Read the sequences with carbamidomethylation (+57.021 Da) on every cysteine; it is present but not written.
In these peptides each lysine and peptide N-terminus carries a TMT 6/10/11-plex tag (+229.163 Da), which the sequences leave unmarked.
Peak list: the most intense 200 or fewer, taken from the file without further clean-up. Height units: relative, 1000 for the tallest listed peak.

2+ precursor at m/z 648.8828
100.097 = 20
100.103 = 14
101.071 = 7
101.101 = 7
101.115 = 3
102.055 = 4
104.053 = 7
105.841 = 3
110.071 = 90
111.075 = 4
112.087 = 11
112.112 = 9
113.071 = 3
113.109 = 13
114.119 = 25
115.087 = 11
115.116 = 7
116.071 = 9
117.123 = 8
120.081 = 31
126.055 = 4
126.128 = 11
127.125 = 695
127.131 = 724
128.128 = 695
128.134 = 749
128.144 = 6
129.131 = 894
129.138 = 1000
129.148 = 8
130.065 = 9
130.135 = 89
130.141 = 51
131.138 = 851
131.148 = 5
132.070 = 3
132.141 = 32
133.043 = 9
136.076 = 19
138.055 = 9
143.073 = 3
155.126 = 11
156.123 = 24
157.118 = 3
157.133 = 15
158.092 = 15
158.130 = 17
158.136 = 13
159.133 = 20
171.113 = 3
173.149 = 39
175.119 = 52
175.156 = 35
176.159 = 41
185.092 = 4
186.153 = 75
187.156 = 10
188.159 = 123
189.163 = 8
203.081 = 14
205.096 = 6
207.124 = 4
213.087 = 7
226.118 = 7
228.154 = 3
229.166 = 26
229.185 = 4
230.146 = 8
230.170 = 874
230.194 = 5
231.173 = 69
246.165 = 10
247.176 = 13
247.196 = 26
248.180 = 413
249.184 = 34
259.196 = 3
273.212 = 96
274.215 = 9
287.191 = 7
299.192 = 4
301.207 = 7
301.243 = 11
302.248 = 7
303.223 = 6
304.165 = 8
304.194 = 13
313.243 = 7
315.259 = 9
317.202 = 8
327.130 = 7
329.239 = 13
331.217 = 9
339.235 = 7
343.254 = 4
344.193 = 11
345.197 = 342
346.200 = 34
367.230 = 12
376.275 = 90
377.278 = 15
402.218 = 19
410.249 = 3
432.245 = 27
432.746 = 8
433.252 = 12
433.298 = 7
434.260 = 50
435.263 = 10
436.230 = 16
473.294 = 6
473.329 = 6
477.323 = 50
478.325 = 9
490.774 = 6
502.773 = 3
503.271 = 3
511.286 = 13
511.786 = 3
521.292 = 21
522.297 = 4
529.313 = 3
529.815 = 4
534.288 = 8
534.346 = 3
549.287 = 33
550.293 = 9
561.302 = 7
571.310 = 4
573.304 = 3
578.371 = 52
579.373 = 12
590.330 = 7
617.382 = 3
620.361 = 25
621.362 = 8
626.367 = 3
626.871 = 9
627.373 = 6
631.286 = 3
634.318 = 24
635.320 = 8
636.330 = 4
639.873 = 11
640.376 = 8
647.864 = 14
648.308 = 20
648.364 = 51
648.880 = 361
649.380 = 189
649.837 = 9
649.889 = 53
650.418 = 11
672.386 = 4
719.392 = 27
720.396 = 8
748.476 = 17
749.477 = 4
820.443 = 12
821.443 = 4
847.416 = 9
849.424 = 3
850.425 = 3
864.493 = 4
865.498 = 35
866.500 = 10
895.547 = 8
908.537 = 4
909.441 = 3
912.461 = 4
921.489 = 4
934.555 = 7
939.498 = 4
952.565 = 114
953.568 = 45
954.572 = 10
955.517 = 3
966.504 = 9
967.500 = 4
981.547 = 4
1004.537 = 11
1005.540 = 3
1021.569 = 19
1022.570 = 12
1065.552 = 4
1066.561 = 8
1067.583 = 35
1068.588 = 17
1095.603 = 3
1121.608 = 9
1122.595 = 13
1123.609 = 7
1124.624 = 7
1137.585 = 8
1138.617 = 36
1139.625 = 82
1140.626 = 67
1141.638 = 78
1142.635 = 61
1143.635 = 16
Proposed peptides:
  DGFVATTK (99%)
Modifications: only the fixed ones; Molecular formula: C53[13C]8H99N11[15N]2O17; Theoretical neutral mass: 1295.7491 Da; Precursor mass error: +1.5 ppm; Backbone bonds with an ion: 6 of 7; Protein match: Coronin (CORO1A, A0A669B4B6); Position in protein: 428-435; Taxon: Oreochromis niloticus; Observed mass: 1295.751 Da
Peak identities: 120.081: imm(F); 126.128: reporter ion; 127.125: reporter ion; 127.131: reporter ion; 128.128: reporter ion; 128.134: reporter ion; 129.131: reporter ion; 129.138: reporter ion; 130.135: reporter ion; 130.141: reporter ion; 131.138: reporter ion; 131.148: reporter ion; 132.141: reporter ion 13C; 230.170: cleaved tag; 231.173: cleaved tag 13C; 304.165: int(GFV); 317.202: a1; 345.197: b1; 346.200: b1 13C; 376.275: y1; 377.278: y1 13C; 402.218: b2; 477.323: y2; 478.325: y2 13C; 521.292: a3; 522.297: a3 13C; 549.287: b3; 550.293: b3 13C; 578.371: y3; 579.373: y3 13C; 639.873: parent-H2O(2+); 640.376: parent-H2O(2+) 13C; 648.880: parent(2+); 649.380: parent(2+) 13C; 719.392: b5; 720.396: b5 13C; 748.476: y5; 749.477: y5 13C; 820.443: b6; 821.443: b6 13C; 895.547: y6; 921.489: b7; 934.555: y7-H2O; 952.565: y7; 953.568: y7 13C; 954.572: y7 13C2

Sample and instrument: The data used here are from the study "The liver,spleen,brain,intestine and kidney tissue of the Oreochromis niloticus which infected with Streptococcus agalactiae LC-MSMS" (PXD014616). The sample originates from Oreochromis niloticus niloticus. Sample details: fraction: 10. Enzyme used for proteolysis: trypsin. Instrument = Q Exactive; fragmentation = HCD.